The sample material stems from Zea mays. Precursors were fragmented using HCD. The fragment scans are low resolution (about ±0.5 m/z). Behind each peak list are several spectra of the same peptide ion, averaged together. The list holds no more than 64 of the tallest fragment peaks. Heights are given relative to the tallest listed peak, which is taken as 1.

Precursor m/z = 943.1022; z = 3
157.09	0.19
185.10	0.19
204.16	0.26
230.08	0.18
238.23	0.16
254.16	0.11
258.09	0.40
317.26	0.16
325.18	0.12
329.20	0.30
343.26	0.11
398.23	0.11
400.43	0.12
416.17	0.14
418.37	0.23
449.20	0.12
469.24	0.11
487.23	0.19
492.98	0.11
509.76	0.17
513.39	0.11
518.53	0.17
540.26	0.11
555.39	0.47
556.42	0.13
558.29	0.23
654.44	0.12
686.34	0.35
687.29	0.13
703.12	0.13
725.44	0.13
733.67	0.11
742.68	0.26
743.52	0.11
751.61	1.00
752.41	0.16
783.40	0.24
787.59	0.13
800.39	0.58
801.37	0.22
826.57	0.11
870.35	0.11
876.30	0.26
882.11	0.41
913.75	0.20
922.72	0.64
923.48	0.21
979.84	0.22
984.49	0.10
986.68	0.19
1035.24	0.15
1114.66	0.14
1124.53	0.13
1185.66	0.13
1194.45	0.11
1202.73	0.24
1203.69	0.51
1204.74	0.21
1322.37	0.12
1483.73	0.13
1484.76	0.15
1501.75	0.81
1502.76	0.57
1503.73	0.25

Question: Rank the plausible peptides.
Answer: LAPC(cam)ASAAQNPSSAPSNGC(cam)C(cam)TAVHTIGK
Reliability: 99%

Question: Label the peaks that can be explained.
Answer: 185.10 b2; 204.16 y2; 254.16 a3; 317.26 y3; 418.37 y4; 492.98 b10^2; 513.39 b5; 555.39 y5; 556.42 y5 isotope; 654.44 y6; 703.12 y13^2; 725.44 y7; 751.61 y14^2; 826.57 y8; 870.35 b9; 882.11 y26^3; 922.72 y18^2; 979.84 y19^2; 984.49 b10; 986.68 y9; 1114.66 y22^2; 1185.66 y11-H2O; 1203.69 y11; 1204.74 y11 isotope; 1322.37 y26^2; 1483.73 y14-H2O; 1484.76 y14-NH3; 1501.75 y14; 1502.76 y14 isotope

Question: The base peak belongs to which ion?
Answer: The peak at m/z 751.61 is y14^2: the last 14 residues (PSNGCCTAVHTIGK), charge 2+.

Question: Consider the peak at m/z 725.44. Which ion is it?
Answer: You are looking at y7 at m/z 725.44, which corresponds to the last 7 residues (AVHTIGK), charge 1+.

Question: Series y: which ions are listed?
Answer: y2, y3, y4, y5, y6, y7, y8, y9, y11, y13, y14, y18, y19, y22 and y26.

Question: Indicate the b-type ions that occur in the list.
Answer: b2, b5, b9 and b10.